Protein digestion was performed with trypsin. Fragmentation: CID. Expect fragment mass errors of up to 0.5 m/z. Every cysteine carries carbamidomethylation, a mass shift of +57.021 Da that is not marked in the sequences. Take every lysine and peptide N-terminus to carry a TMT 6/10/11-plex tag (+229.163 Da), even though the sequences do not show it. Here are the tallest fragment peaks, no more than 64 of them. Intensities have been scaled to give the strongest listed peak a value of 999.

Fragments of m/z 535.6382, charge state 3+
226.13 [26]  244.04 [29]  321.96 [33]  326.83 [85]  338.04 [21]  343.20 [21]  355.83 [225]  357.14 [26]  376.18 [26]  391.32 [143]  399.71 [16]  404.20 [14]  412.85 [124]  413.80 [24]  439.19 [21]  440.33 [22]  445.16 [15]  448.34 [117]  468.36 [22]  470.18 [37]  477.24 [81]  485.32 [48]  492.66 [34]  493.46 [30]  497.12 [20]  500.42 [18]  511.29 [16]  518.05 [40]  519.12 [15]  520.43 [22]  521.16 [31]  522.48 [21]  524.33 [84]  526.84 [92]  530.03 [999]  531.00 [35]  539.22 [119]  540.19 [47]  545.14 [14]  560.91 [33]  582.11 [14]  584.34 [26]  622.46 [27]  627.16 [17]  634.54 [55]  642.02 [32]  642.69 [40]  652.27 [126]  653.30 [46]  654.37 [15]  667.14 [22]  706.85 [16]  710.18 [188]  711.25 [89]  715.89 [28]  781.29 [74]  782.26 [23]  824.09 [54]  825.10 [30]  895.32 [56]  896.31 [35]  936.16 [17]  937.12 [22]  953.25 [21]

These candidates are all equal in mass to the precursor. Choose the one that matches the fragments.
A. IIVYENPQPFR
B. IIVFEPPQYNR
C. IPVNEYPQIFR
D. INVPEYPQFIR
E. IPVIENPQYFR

Option E: IPVIENPQYFR. Matched ions (b and y): 2 for A, 2 for B, 7 for C, 4 for D and 14 for E.

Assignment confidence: 99%
Fragment ions: {"y2+": 321.96, "y5+": 710.18, "y5++": 355.83, "y6++": 412.85, "y7+": 953.25, "y7++": 477.24, "b1+": 343.20, "b3+": 539.22, "b4+": 652.27, "b4++": 326.83, "b5+": 781.29, "b5++": 391.32, "b6+": 895.32, "b6++": 448.34, "b3-H2O+": 521.16, "b3+ M+1": 540.19, "b4+ M+1": 653.30, "y5+ M+1": 711.25, "b5+ M+1": 782.26, "b6+ M+1": 896.31}